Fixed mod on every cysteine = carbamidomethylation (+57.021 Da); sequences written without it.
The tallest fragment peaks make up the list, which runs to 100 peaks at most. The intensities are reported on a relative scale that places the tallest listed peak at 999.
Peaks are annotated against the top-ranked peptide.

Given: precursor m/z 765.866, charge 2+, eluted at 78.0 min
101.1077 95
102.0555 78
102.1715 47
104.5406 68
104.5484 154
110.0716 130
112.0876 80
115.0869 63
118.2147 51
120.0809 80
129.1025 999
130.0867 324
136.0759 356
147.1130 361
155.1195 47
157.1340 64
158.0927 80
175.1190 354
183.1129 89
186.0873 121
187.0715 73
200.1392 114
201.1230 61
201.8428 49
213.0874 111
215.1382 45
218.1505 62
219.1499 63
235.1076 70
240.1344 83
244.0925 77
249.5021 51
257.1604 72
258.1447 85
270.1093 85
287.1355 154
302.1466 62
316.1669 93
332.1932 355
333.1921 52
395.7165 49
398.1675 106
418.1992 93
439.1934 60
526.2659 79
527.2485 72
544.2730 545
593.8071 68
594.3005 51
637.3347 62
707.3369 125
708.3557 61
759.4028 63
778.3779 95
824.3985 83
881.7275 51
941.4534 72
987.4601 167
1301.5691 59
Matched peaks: [(147.1130, "y1+"), (332.1932, "y3+"), (544.2730, "y5+"), (707.3369, "y6+"), (778.3779, "y7+"), (200.1392, "b2+"), (257.1604, "b3+"), (824.3985, "b8+"), (987.4601, "b9+"), (129.1025, "y1-H2O+"), (130.0867, "y1-NH3+"), (258.1447, "y2-NH3+"), (526.2659, "y5-H2O+"), (527.2485, "y5-NH3+"), (183.1129, "b2-NH3+"), (240.1344, "b3-NH3+"), (101.1077, "a1+"), (158.0927, "GQ-CO internal"), (186.0873, "GQ internal"), (187.0715, "GE internal"), (213.0874, "PD internal"), (235.1076, "YA internal"), (244.0925, "GEG internal"), (270.1093, "PDG internal"), (398.1675, "PDGQ internal"), (102.0555, "immonium E"), (120.0809, "immonium F"), (136.0759, "immonium Y")]
Putative peptide: KAGEGFYAYPDGQK
Match confidence: 99%
PTMs: none; Theoretical neutral mass: 1529.7151 Da; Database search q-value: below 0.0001; Neutral mass: 1529.717 Da

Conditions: Material from Bordetella bronchiseptica was analysed. Protein cleavage by trypsin. MS instrument: Q Exactive.